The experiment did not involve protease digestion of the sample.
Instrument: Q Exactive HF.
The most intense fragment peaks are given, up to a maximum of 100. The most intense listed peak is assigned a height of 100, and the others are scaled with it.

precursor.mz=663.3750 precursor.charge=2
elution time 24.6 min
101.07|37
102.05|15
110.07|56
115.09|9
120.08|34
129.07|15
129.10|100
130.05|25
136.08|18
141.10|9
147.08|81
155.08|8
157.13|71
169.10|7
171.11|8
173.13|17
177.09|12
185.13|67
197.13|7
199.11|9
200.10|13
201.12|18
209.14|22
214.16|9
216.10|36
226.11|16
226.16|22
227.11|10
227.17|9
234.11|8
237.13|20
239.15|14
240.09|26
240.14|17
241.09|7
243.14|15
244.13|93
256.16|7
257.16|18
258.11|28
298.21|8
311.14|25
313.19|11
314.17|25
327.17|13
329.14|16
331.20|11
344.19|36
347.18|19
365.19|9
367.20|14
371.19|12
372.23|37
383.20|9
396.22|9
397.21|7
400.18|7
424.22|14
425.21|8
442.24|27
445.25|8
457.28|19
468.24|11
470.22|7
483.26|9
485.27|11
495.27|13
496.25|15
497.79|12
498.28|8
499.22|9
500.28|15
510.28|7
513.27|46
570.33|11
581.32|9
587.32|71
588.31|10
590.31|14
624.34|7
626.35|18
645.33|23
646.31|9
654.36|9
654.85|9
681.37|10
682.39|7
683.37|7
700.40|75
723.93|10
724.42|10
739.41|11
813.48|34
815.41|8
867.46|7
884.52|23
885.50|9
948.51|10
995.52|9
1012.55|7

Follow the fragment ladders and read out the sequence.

Precursor m/z = 663.3750, charge = 2+, neutral mass = 1324.735 Da.

From a start of water plus a proton (19.018), the y ions read from the C-terminal end:
y1 147.08: +128.06 = Q
y2 244.13: +97.05 = P
y3 372.23: +128.10 = K
y4 500.28: +128.05 = Q
y5 587.32: +87.04 = S
y6 700.40: +113.08 = L/I
y7 813.48: +113.08 = L/I
y8 884.52: +71.04 = A
From the last y ion up to MH+: 441.22 = unidentified residues

For the b series, read from the N-terminus and start from a proton (1.007):
b2 185.13: +184.12 = possibly A + L/I (order not shown)
b3 314.17: +129.04 = E
b4 442.24: +128.07 = Q
b5 513.27: +71.03 = A
b6 626.35: +113.08 = L/I

The steps fix <gap 184.12>EQALLSQKPQ, where a mass stands for residues that they leave open. L = Leu or Ile.

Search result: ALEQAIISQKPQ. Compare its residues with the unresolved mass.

184.12 = AL (calculated 184.121)
Peptide mass: 1324.735 Da (calculated).

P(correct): 0.99
Marked peaks:
m/z 244.13: y_2
m/z 147.08: y_1
m/z 700.40: y_6
m/z 157.13: a_2
m/z 587.32: y_5
m/z 185.13: b_2
m/z 513.27: b_5
m/z 372.23: y_3
m/z 101.07: Q immonium
m/z 216.10: internal SQ
m/z 344.19: internal SQK
m/z 813.48: y_7
m/z 442.24: b_4
m/z 130.05: y_1-17
m/z 314.17: b_3
m/z 884.52: y_8
m/z 457.28: internal ISQK
m/z 201.12: internal IS
m/z 626.35: b_6
m/z 173.13: internal IS-28
m/z 500.28: y_4
m/z 102.05: E immonium
m/z 496.25: b_5-17
m/z 243.14: internal LE
m/z 424.22: b_4-18
m/z 200.10: internal QA
m/z 371.19: internal LEQ
m/z 497.79: y_9-18^2+
m/z 313.19: internal QAI
m/z 485.27: a_5
m/z 227.11: y_2-17
m/z 227.17: internal II
m/z 483.26: y_4-17
m/z 498.28: y_9-17^2+
m/z 298.21: internal AII
m/z 425.21: b_4-17
m/z 682.39: y_6-18
m/z 683.37: y_6-17